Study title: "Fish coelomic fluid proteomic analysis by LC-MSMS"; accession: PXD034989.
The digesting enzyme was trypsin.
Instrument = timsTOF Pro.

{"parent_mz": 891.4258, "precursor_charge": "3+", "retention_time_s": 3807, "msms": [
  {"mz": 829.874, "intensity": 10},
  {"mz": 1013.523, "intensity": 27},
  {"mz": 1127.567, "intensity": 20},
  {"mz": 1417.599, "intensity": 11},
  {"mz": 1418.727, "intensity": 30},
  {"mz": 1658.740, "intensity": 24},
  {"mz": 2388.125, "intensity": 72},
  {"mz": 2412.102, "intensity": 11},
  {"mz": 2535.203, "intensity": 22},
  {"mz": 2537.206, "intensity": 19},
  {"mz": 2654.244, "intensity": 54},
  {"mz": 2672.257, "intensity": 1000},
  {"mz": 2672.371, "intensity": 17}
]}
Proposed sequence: HFYASEGFTVDYKNPAEAAAEINK
P(correct): 90%
Modifications: none
Error: +0.0 ppm
Share of listed intensity explained: 91%
Bond coverage: 7 of 23
Protein match: Serpin peptidase inhibitor, clade A (alpha-1 antiproteinase, antitrypsin), member 1 (LOC115165606, A0A673VWD3)
Observed mass: 2671.256 Da
Order not fixed by the main ion series: Y3-D11, P15-I22, N23-K24
Fragment assignments: 2672.257 [precursor] | 2388.125 [y22] | 1418.727 [y13] | 1013.523 [y10] | 2535.203 [y23] | 1127.567 [y11] | 2412.102 [b22] | 1417.599 [b12]